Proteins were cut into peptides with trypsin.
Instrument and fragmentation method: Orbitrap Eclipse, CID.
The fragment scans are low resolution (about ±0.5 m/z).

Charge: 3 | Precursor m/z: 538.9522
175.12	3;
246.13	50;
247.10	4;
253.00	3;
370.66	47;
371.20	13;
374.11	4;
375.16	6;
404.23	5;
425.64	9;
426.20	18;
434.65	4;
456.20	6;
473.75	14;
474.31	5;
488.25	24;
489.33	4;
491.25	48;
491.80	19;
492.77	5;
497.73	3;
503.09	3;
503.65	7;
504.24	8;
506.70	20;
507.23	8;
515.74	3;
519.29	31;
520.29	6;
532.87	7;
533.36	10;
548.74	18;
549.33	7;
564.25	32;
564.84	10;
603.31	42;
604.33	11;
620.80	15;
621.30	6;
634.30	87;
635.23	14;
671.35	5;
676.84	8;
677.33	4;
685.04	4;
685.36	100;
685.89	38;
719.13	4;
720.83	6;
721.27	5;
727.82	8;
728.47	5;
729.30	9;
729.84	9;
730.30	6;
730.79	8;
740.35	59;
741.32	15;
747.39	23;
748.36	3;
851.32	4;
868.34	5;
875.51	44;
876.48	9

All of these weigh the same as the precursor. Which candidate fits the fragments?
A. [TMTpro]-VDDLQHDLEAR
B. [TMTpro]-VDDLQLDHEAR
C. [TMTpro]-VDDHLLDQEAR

Best fit: A
Count the b and y ions that match: 21 for A, 17 for B and 12 for C.

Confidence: almost certain
What each peak is: 685.36 [b9(2+)], 634.30 [b3], 740.35 [y6], 246.13 [y2], 491.25 [a2 or y8(2+)], 370.66 [y6(2+)], 875.51 [b5], 603.31 [y5], 564.25 [b7(2+)], 519.29 [b2], 488.25 [y4], 747.39 [b4], 506.70 [b6(2+)], 426.20 [y7-NH3(2+) or y7-H2O(2+)], 548.74 [y9(2+)], 741.32 [y6 iso1], 620.80 [b8(2+)], 635.23 [b3 iso1], 604.33 [y5 iso1], 729.30 [b4-H2O], 876.48 [b5 iso1], 676.84 [b9-NH3(2+) or b9-H2O(2+)], 375.16 [y3], 520.29 [b2 iso1], 720.83 [b10(2+)], 404.23 [b1], 868.34 [y7], 434.65 [y7(2+)], 489.33 [y4 iso1], 748.36 [b4 iso1], 175.12 [y1]